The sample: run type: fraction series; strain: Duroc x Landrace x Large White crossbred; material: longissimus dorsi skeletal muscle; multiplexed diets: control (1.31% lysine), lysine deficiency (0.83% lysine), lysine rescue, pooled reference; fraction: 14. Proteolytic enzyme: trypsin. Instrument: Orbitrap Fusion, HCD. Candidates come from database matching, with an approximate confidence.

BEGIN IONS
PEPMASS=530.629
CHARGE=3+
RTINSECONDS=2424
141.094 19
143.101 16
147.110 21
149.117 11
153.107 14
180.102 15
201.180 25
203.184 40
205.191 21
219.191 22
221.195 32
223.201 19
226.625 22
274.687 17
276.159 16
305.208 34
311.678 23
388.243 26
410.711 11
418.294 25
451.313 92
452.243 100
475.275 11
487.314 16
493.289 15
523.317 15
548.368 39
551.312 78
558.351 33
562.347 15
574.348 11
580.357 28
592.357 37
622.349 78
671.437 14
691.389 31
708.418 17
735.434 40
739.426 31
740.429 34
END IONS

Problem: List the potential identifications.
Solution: {"[iTRAQ8plex]-M[Oxidation]VALM[Oxidation]QEK[iTRAQ8plex]": "99%"}

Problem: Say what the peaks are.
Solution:
451.313 y(1)
580.357 y(2)
708.418 y(3)
452.243 b(1)
551.312 b(2)
622.349 b(3)
735.434 b(4)
562.347 y(2)-H2O
691.389 y(3)-NH3
487.314 b(2)-CH4SO
558.351 b(3)-CH4SO
671.437 b(4)-CH4SO
523.317 a(2)

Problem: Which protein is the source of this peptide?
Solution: Myosin-4 (MYH4, Q9TV62), residues 879 to 886 (shared; other genes: 5).

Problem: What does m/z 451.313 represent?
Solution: The identity of the m/z 451.313 peak is y(1): the last residue (K), charge 1+.

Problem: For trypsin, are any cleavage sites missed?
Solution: None.

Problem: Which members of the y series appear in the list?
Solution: y1, y2 and y3.